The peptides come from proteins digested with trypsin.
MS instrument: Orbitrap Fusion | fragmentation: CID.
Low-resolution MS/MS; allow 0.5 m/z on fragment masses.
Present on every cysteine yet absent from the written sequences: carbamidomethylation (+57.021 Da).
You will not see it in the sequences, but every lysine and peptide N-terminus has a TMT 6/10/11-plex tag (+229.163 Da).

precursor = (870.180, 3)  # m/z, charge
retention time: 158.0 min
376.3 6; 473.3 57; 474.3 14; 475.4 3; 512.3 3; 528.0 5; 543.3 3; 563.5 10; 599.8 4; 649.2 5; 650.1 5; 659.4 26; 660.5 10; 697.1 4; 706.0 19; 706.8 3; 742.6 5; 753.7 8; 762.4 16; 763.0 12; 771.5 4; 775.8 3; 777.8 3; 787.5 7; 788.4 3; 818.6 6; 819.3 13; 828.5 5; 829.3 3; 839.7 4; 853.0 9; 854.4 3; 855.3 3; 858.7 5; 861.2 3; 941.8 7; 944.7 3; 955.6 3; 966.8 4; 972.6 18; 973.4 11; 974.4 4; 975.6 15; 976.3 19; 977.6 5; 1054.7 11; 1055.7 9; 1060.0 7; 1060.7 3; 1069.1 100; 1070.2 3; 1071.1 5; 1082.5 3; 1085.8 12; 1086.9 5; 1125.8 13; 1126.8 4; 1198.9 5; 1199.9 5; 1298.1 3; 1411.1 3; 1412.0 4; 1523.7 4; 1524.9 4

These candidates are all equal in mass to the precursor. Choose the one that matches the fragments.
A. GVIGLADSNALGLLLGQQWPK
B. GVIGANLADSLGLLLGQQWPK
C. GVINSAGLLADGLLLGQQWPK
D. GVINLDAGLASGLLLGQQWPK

Selected: C, GVINSAGLLADGLLLGQQWPK.

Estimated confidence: near certain, 99%
Ions assigned: 376.3 y1, 473.3 y2, 474.3 y2 isotope, 563.5 b10 2+, 659.4 y3, 660.5 y3 isotope, 706.0 b13 2+, 742.6 y11 2+, 753.7 b14-H2O 2+, 762.4 b14 2+, 771.5 b6, 787.5 y4, 788.4 y4 isotope, 819.3 b15 2+, 828.5 b7, 972.6 y6, 973.4 y6 isotope, 975.6 b18 2+, 1054.7 b9, 1069.1 b19 2+, 1085.8 y7, 1086.9 y7 isotope, 1125.8 b10, 1126.8 b10 isotope, 1198.9 y8